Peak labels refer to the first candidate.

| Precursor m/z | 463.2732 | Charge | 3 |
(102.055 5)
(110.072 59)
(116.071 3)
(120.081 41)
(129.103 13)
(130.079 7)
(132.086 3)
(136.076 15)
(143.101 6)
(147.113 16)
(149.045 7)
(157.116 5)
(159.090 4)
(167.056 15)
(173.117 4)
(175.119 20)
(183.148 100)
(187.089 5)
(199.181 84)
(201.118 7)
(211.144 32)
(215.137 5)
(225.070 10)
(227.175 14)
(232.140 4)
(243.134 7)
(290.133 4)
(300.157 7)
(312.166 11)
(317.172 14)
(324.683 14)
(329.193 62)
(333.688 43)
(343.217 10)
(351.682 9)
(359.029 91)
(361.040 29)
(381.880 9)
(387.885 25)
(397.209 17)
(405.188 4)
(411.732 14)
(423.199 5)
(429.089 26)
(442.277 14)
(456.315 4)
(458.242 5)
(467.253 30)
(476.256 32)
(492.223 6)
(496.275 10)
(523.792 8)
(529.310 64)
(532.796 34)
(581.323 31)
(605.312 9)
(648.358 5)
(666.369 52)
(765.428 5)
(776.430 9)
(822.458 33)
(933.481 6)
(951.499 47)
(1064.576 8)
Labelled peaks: imm E = 102.055, imm H = 110.072, y1 = 175.119, internal-LP-CO = 183.148, a2 = 199.181, internal-LP = 211.144, internal-IE-CO = 215.137, b2 = 227.175, y2 = 232.140, internal-IE = 243.134, internal-IEG = 300.157, y3-NH3 = 312.166, y6-H2O²⁺ = 324.683, y3 = 329.193, y6²⁺ = 333.688, y11³⁺ = 387.885, internal-PIEG = 397.209, y8²⁺ = 411.732, internal-EGVH = 423.199, y4 = 442.277, y9-H2O²⁺ = 467.253, y9²⁺ = 476.256, internal-PIEGV = 496.275, y10-H2O²⁺ = 523.792, y5 = 529.310, y10²⁺ = 532.796, y11²⁺ = 581.323, y6-H2O = 648.358, y6 = 666.369, y8 = 822.458, y9 = 951.499, y10 = 1064.576
Best hit: LLPIEGVHSIPGR
Match confidence: 99%
Other contenders: none
Modified residues: none | Formula: C63H106N18O17 | Monoisotopic mass: 1386.7983 Da | Precursor mass error: -0.4 ppm | Explained intensity: 69% | Bonds covered: 10 of 12 | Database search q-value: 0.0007 | Taxon: Gallus gallus | Neutral mass: 1386.798 Da

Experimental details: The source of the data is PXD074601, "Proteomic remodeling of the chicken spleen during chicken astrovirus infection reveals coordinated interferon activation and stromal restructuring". The sample derives from Gallus gallus. The sample: strain: specific-pathogen-free White Leghorn; material: spleen; time: 4 days post-infection. The digestion used trypsin. The spectra were recorded on Q Exactive.